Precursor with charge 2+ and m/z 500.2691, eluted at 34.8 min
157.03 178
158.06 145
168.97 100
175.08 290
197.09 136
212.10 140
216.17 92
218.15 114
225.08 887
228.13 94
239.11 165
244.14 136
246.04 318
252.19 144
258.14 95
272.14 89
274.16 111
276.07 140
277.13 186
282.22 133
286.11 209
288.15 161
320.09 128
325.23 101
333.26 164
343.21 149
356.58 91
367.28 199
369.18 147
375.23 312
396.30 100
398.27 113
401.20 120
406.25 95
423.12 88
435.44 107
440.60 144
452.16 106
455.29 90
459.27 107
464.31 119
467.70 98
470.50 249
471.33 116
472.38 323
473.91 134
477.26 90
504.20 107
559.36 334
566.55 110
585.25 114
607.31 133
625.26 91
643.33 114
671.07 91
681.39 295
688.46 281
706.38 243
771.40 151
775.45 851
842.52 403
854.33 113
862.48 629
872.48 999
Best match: HSSEAISLR (99%)
Monoisotopic mass: 998.5145 Da
Precursor error: +9.1 ppm
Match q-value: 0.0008
Organism: Leishmania donovani
Residues the ladder does not order: A5-I6
Annotated peaks:
y1: 175.08
a2: 197.09
b2: 225.08
y2: 288.15
y3: 375.23
b4-H2O: 423.12
y5: 559.36
b6-H2O: 607.31
b6: 625.26
y6: 688.46
y7: 775.45
y8: 862.48

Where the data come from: The sample under study is from Leishmania donovani. Mid-log promastigotes lysed in SDS/urea buffer; S-Trap trypsin digestion or short-run SDS-PAGE in-gel digestion with trypsin or chymotrypsin; C18 desalting; nanoLC (180 min gradient, C18) on LTQ-Orbitrap Velos Pro, top-20 DDA with dynamic exclusion. Conditions of this sample: strain: HU3; material: promastigote cells; time: mid-logarithmic growth phase; medium: RPMI with 10% fetal bovine serum and hemin. The sample was digested using trypsin. Acquisition instrument: LTQ Orbitrap Velos. Fragment m/z values are accurate only to about 0.5.